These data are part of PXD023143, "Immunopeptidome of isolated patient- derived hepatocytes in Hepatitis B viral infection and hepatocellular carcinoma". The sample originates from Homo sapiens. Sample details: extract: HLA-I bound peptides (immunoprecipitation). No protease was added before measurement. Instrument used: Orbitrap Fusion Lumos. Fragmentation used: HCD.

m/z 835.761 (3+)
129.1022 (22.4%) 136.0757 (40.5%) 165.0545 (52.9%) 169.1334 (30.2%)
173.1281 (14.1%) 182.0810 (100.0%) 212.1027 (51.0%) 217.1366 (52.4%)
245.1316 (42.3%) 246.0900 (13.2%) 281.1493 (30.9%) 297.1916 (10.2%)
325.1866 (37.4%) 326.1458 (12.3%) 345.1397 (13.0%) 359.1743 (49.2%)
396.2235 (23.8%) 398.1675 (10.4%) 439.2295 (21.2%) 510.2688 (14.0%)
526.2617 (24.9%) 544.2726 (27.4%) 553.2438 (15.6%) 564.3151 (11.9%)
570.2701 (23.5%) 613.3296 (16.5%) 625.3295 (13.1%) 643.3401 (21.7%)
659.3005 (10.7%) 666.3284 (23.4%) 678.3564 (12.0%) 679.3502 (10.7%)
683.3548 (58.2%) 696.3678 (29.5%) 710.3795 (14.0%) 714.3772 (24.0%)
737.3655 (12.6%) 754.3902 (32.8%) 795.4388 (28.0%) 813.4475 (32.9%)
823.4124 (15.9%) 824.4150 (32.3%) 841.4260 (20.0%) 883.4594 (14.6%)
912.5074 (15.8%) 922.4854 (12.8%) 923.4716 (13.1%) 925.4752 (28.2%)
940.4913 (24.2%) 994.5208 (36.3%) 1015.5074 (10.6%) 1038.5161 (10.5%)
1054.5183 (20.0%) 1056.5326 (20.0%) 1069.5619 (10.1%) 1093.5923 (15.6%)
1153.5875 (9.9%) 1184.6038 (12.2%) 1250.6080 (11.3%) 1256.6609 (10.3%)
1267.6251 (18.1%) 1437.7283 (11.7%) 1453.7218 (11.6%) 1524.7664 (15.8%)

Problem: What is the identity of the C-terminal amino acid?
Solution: The residue is tyrosine (Y).

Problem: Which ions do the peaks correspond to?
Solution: y1 182.0810 | y2 281.1493 | y7 824.4150 | y9 994.5208 | y10 1093.5923 | y13 1437.7283 | b2 245.1316 | b3 359.1743 | b5 570.2701 | b6 683.3548 | b7 754.3902 | b8 841.4260 | b9 940.4913 | b5-NH3 553.2438 | b6-NH3 666.3284 | b7-NH3 737.3655 | b8-H2O 823.4124 | b9-H2O 922.4854 | b9-NH3 923.4716 | b22-H2O 2+ 1153.5875 | a2 217.1366 | internal-NP 212.1027 | internal-MN 246.0900 | internal-PNI 325.1866 | internal-NPN 326.1458 | internal-TNE 345.1397 | internal-PNIA 396.2235 | internal-NPNI 439.2295 | imm. Y 136.0757

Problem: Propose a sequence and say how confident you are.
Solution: LMNPNIASVQTNEVGLKQADTVY [0.99]

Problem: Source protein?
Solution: Carbamoyl-phosphate synthase [ammonia], mitochondrial (CPS1, P31327), residues 461 to 483.

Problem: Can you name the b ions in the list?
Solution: b2, b3, b5, b6, b7, b8 and b9.